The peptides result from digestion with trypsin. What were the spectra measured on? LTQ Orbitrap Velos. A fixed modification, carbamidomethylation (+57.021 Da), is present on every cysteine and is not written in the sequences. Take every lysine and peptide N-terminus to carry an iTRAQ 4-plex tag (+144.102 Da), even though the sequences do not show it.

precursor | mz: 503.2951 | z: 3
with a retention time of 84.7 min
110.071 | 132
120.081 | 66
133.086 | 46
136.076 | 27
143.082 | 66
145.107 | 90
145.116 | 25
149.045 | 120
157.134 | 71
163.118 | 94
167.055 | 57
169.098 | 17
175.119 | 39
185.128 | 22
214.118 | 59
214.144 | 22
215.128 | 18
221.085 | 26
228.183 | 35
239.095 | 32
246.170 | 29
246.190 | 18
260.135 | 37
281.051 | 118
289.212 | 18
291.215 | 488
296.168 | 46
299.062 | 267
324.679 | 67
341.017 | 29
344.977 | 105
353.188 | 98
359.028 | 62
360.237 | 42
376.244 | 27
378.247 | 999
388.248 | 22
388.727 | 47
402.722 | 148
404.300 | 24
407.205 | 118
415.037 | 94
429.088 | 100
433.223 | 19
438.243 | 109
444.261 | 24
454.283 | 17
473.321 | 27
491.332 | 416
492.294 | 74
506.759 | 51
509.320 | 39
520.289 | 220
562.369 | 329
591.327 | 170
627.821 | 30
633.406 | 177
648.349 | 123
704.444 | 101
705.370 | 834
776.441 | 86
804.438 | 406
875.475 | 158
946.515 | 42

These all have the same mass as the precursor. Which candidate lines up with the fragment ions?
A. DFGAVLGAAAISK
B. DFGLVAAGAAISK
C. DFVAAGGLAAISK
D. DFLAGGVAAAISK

Option D.

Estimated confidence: 0.99
Ion assignments: 120.08 immonium F, 143.08 int AA, 157.13 int LA-CO, 185.13 int LA, 214.12 int GGV, 246.17 y3 2+, 260.14 b1, 291.22 y1, 360.24 y2-H2O, 378.25 y2, 407.21 b2, 473.32 y3-H2O, 491.33 y3, 492.29 a3, 520.29 b3, 562.37 y4, 591.33 b4, 633.41 y5, 648.35 b5, 704.44 y6, 705.37 b6, 776.44 a7, 804.44 b7, 875.48 b8, 946.52 b9